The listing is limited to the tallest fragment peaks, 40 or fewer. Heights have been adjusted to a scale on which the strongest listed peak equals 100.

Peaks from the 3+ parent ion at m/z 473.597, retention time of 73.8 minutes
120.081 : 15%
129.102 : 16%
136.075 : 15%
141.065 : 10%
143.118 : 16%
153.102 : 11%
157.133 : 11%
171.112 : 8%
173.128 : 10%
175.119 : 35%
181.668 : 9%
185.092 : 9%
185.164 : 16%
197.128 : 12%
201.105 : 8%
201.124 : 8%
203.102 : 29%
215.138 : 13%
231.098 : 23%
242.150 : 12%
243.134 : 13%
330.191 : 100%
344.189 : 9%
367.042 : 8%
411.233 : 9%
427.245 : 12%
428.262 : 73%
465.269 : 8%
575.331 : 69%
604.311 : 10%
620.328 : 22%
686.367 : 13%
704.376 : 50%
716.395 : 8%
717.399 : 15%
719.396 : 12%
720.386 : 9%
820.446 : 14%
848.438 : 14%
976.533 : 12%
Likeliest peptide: TELVGVTVAGHAHK
Chance of being right: 0.90
PTMs: none | Formula: C62H103N19O19 | Calculated monoisotopic mass: 1417.7678 Da | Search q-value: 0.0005 | Source protein: Large ribosomal subunit protein bL32 (rpmF, P9WH99) | Location: 25-38 | Residues whose order the peaks leave open: T1-E2, L3-V4, G5-V6, A9-K14
Labelled peaks:
129.102  y1-18
203.102  a2
231.098  b2
620.328  y6
719.396  y7
820.446  y8
976.533  y10

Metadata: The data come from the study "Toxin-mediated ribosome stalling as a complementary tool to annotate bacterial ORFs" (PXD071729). Sample organism: Mycobacterium tuberculosis H37Rv. The enzyme used for digestion was trypsin. For these measurements the instrument was Orbitrap Eclipse.